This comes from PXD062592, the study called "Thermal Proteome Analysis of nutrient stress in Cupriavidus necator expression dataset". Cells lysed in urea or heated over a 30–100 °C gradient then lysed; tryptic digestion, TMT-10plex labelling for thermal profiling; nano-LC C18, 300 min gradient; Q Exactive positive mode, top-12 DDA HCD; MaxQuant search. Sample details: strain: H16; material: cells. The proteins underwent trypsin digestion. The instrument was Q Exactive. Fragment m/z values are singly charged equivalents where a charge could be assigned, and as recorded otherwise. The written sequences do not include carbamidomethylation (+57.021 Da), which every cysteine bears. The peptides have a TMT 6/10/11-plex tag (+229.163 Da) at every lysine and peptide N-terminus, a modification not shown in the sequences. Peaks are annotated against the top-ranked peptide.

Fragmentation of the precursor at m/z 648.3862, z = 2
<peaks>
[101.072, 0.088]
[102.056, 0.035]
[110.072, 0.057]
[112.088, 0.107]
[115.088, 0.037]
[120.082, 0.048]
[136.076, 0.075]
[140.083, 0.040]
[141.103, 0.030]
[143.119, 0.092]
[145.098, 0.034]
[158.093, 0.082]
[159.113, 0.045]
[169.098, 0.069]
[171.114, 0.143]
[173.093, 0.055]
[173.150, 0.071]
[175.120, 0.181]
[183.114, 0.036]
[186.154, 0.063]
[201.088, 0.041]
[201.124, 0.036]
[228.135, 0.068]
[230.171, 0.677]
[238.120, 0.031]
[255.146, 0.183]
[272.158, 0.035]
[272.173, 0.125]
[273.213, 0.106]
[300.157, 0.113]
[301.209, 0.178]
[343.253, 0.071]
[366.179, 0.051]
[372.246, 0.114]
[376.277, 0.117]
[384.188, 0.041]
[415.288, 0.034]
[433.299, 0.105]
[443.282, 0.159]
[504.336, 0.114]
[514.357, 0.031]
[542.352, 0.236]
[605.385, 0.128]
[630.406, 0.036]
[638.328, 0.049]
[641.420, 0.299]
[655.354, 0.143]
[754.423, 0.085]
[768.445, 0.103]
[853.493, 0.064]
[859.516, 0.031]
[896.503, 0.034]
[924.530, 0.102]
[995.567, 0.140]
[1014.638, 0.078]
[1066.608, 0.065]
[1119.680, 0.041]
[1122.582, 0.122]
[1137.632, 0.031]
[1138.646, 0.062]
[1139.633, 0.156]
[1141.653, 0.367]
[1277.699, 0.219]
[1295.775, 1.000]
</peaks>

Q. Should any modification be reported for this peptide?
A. No, none to report.

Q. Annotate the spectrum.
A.
175.120	y1
272.173	y2
655.354	y6
754.423	y7
853.493	y8
924.530	y9
995.567	y10
301.209	b1
372.246	b2
443.282	b3
542.352	b4
641.420	b5
158.093	y1-NH3
255.146	y2-NH3
638.328	y6-NH3
273.213	a1
415.288	a3
514.357	a4
1295.775	parent
384.188	internal PASQ
101.072	imm(Q)
112.088	imm(R-NH3)
230.171	whole tag

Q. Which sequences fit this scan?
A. AAAVVPASQPR, probability 99%

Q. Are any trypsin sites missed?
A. There are none.

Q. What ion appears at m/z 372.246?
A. Ion b2 is the peak at m/z 372.246: the first 2 residues (AA), charge 1+.

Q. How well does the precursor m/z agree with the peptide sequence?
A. The mass error is +1.4 ppm, as the calculated m/z is 648.3853.